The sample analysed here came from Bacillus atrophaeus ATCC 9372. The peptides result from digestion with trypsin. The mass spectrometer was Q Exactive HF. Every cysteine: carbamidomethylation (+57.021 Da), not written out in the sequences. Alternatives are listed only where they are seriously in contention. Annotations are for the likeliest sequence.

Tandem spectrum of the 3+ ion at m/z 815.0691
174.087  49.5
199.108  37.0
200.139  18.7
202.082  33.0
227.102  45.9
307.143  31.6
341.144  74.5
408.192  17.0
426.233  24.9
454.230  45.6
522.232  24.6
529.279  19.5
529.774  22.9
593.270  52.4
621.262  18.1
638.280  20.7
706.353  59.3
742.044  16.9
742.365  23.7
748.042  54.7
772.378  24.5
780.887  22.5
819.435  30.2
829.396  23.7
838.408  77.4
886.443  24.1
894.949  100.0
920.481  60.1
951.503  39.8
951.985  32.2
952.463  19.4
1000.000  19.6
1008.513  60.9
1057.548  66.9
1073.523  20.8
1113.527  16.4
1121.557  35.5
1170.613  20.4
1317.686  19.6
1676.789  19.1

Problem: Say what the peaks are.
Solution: y2 +CK = 307.143 | y3 +T = 408.192 | y4 +N = 522.232 | y5 +A = 593.270 | y6 +L = 706.353 | y7 +I = 819.435 | y8 +T = 920.481 | y9 +H = 1057.548 | y9^2+ = 529.279 | y10 +L = 1170.613 | y11 +F = 1317.686 | y13^2+ +QD = 780.887 | y14^2+ +D = 838.408 | y15^2+ +I = 894.949 | y16^2+ +L = 951.503 | y17^2+ +N = 1008.513 | y19^2+ +PE = 1121.557 | y19^3+ = 748.042 | b2 +NS = 202.082 | y13-NH3^2+ = 772.378 | y14-H2O^2+ = 829.396 | y15-NH3^2+ = 886.443 | y17-NH3^2+ = 1000.000 | b6-NH3 = 638.280 | b17-H2O^2+ = 952.463 | a2 = 174.087 | PE-CO internal = 199.108 | PE internal = 227.102 | PEN internal = 341.144 | PENL internal = 454.230

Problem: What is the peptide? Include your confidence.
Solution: {"NSPENLIDQDFLHTILANTCK": "99%"}